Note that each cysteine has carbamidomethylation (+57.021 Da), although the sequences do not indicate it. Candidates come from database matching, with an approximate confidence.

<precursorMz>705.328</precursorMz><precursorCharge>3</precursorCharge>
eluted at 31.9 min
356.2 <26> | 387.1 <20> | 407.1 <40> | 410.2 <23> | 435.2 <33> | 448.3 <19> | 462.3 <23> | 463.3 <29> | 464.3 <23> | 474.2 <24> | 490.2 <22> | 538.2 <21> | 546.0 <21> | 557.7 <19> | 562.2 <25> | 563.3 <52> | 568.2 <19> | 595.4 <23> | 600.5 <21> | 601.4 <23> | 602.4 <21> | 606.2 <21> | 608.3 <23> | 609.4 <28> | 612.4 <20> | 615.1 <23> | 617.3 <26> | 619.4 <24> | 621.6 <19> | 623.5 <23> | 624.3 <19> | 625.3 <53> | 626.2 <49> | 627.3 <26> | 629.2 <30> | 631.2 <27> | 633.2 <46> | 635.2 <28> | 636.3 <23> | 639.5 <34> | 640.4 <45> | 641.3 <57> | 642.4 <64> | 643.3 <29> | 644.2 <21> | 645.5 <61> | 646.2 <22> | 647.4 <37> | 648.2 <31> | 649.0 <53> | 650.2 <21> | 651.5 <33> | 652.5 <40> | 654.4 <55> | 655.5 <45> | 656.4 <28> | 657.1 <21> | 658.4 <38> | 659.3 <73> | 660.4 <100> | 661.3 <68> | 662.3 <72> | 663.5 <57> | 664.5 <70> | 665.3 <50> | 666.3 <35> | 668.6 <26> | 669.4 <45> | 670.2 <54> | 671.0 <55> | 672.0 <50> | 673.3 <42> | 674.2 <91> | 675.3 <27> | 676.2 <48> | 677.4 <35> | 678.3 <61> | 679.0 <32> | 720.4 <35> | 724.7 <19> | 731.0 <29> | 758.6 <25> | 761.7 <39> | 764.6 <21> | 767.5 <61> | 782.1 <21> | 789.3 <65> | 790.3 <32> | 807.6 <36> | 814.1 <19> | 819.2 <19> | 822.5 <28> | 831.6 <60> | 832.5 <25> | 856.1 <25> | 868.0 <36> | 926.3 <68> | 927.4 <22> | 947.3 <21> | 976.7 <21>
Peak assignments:
y4: 463.3
y6 +YY: 789.3
y7 +H: 926.3
b4: 435.2
b7 +QQQ: 819.2
b7 2+: 410.2
b8 +Q: 947.3
b8 2+: 474.2
b9 2+ +Q: 538.2
y6 iso1: 790.3
y7 iso1: 927.4
Hits:
1. [Gln->pyro-Glu]-QEGHQQQQQLHYYTQSK: 99%
Modifications: cyclisation to pyroglutamate on the N-terminus; Chemical formula: C91H132N28O31; Intensity explained: 10%; Backbone bonds with an ion: 7 of 16; Species: Trypanosoma cruzi; Precursor neutral mass: 2112.962 Da

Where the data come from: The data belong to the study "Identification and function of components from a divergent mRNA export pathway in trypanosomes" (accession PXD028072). Species of origin: Trypanosoma cruzi Dm28c. Conditions of this sample: strain: Dm28c; genotype: wild type. The sample was digested using trypsin. Analysis was carried out on LTQ Orbitrap XL ETD. Fragment tolerance: 0.5 m/z.